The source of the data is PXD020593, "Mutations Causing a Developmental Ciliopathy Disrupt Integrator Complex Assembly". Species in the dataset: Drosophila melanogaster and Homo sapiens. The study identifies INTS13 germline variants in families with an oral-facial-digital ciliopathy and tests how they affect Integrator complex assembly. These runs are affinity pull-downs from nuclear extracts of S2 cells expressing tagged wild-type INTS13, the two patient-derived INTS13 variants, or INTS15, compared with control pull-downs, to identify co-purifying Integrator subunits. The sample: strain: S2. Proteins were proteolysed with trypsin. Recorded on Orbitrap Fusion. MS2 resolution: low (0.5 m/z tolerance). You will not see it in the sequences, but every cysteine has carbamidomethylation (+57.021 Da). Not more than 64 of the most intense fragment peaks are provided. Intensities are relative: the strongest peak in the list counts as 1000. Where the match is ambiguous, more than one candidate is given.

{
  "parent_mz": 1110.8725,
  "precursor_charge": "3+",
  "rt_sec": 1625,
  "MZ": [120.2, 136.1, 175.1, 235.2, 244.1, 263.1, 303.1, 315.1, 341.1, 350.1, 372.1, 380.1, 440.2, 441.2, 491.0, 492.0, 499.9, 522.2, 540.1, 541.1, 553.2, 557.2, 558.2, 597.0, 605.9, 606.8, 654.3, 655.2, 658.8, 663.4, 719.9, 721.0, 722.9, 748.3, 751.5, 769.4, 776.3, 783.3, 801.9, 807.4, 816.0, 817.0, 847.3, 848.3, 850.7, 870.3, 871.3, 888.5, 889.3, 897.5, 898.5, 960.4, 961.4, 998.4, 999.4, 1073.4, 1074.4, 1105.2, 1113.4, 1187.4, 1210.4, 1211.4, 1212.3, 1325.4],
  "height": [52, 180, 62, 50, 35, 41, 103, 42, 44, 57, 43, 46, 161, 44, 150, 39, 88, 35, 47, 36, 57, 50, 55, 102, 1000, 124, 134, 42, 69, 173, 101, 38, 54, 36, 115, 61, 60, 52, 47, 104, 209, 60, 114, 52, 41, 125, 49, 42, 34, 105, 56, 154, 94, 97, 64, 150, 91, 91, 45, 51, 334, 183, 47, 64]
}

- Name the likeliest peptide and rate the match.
  YSFAAVHAIINEQGEYVLDPDQSETLHQR (high)

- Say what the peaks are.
  175.1 y1+ | 303.1 y2+ | 440.2 y3+ | 553.2 y4+ | 654.3 y5+ | 783.3 y6+ | 870.3 y7+ | 998.4 y8+ | 499.9 y8++ | 1113.4 y9+ | 557.2 y9++ | 1210.4 y10+ | 605.9 y10++ | 1325.4 y11+ | 663.4 y11++ | 719.9 y12++ | 769.4 y13++ | 540.1 b5+ | 776.3 b7+ | 847.3 b8+ | 960.4 b9+ | 1073.4 b10+ | 1187.4 b11+ | 658.8 b12++ | 722.9 b13++ | 751.5 b14++ | 816.0 b15++ | 897.5 b16++ | 380.1 b3-H2O+ | 522.2 b5-H2O+ | 1105.2 prec-H2O+++ | 441.2 y3+ 13C | 655.2 y5+ 13C | 848.3 b8+ 13C | 871.3 y7+ 13C | 961.4 b9+ 13C | 999.4 y8+ 13C | 1074.4 b10+ 13C | 1211.4 y10+ 13C

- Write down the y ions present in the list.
  y1, y2, y3, y4, y5, y6, y7, y8, y9, y10, y11, y12 and y13.

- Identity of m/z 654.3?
  That peak, m/z 654.3, is y5+: the last 5 residues (TLHQR), charge 1+.

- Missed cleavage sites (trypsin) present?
  No site was missed.

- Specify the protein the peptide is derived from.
  GM01970p (Rrp46, Q95TW1, Drosophila melanogaster), residues 136 to 164.